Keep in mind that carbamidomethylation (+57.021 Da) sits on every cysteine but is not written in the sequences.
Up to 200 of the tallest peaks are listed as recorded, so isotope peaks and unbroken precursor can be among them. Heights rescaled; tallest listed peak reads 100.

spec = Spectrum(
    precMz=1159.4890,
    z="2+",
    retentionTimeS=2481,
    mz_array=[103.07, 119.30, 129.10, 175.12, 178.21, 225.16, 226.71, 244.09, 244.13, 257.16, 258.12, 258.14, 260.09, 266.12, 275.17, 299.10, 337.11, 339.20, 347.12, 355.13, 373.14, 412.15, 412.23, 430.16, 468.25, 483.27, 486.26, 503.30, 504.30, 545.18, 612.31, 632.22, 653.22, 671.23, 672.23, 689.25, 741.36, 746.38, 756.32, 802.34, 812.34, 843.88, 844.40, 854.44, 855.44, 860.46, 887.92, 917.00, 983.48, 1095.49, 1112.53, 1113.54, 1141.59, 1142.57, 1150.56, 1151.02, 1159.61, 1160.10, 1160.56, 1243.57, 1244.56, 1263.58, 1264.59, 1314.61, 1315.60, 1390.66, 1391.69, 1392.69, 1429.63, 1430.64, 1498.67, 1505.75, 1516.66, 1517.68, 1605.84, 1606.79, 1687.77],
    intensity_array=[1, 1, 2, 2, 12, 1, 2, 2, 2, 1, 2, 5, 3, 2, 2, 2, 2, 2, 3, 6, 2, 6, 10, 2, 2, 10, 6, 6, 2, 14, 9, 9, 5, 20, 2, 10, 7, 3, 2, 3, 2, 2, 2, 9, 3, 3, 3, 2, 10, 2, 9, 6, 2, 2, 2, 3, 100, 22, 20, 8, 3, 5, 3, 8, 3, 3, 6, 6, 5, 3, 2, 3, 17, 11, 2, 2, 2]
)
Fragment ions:
- y2, 275.17
- y3, 412.23
- y4, 483.27
- y5, 612.31
- y6, 741.36
- y7, 854.44
- y8, 983.48
- y9, 1112.53
- y10, 1243.57
- y11, 1314.61
- y12, 1429.63
- y13, 1516.66
- y15++, 843.88
- b4, 373.14
- b5, 430.16
- b6, 545.18
- b7, 632.22
- b8, 689.25
- b9, 802.34
- y1-H2O, 129.10
- y2-H2O, 257.16
- y2-NH3, 258.14
- y9-NH3, 1095.49
- y13-H2O, 1498.67
- b4-H2O, 355.13
- b5-H2O, 412.15
- b8-H2O, 671.23
- int(SGD), 260.09
- int(HQ), 266.12
- int(SSGD), 347.12
- b8-H2O isotope, 672.23
- y15++ isotope, 844.40
- y7 isotope, 855.44
- y9 isotope, 1113.54
- y10 isotope, 1244.56
- y11 isotope, 1315.60
- y12 isotope, 1430.64
- y13 isotope, 1517.68
Sequence: (-17.03)-QSSSGDSGISDAMEELEEAHQK (0.99)
Mass error: -0.8 ppm
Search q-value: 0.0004
Precursor neutral mass: 2316.963 Da
Order taken from the database: Q1-S4, Q21-K22

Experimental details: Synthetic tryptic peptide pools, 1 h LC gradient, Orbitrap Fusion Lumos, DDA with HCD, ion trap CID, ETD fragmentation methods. Conditions of this sample: run type: standard; material: synthetic tryptic peptide pool. Note that fragmentation was by HCD. Source: synthetic peptides.